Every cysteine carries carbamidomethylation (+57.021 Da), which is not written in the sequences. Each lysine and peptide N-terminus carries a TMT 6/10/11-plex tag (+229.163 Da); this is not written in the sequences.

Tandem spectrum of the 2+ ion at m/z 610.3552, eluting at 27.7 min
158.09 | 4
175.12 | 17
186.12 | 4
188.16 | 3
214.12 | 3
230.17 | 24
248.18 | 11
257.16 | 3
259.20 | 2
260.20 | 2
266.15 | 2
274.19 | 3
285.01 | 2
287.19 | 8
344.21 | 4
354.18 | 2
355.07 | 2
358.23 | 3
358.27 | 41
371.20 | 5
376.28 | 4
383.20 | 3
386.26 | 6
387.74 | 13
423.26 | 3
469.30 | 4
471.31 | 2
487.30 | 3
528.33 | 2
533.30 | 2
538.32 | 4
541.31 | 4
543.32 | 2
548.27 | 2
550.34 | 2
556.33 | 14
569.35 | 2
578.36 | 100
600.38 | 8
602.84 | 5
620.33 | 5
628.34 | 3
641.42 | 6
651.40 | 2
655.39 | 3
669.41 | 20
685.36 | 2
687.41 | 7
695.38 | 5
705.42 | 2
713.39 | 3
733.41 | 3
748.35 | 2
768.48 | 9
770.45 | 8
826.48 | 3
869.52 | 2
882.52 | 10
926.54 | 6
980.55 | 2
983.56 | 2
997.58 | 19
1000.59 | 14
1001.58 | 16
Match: GVM[Oxidation]SLVNVR
How sure: 99%
Could also be: none close
Modified residues: oxidation on M3
Formula: C49[13C]4H95N14[15N]O15S
Matched intensity: 65%
Bond coverage: 7 of 8
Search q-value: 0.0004
Source protein: Ankyrin repeat and FYVE domain containing 1 (Ankfy1, A0A8I5Y6Q8)
Protein's organism: Rattus norvegicus
Order not fixed by the main ion series: V6-N7
Fragment annotation:
158.09 | 4 y1-NH3
175.12 | 17 y1
186.12 | 4 none
188.16 | 3 none
214.12 | 3 none
230.17 | 24 cleaved tag
248.18 | 11 none
257.16 | 3 y2-NH3
259.20 | 2 a1
260.20 | 2 none
266.15 | 2 none
274.19 | 3 y2
285.01 | 2 none
287.19 | 8 b1
344.21 | 4 y6(2+)
354.18 | 2 none
355.07 | 2 none
358.23 | 3 none
358.27 | 41 a2
371.20 | 5 y3-NH3
376.28 | 4 none
383.20 | 3 none
386.26 | 6 b2
387.74 | 13 none
423.26 | 3 none
469.30 | 4 b3-CH4SO
471.31 | 2 none
487.30 | 3 y4
528.33 | 2 none
533.30 | 2 b3
538.32 | 4 none
541.31 | 4 none
543.32 | 2 none
548.27 | 2 none
550.34 | 2 none
556.33 | 14 b4-CH4SO
569.35 | 2 none
578.36 | 100 parent-CH4SO(2+)
600.38 | 8 y5
602.84 | 5 none
620.33 | 5 b4
628.34 | 3 none
641.42 | 6 none
651.40 | 2 none
655.39 | 3 none
669.41 | 20 b5-CH4SO
685.36 | 2 none
687.41 | 7 y6
695.38 | 5 none
705.42 | 2 a5
713.39 | 3 none
733.41 | 3 b5
748.35 | 2 none
768.48 | 9 b6-CH4SO
770.45 | 8 y7-CH4SO
826.48 | 3 none
869.52 | 2 y8-CH4SO
882.52 | 10 b7-CH4SO
926.54 | 6 none
980.55 | 2 none
983.56 | 2 none
997.58 | 19 none
1000.59 | 14 none
1001.58 | 16 none

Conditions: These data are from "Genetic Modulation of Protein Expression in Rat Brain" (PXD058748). Sample source (organism): Rattus norvegicus. Conditions of this sample: material: whole brain. Digestion protease: trypsin. The measurements used Orbitrap Fusion as the mass spectrometer and HCD for fragmentation.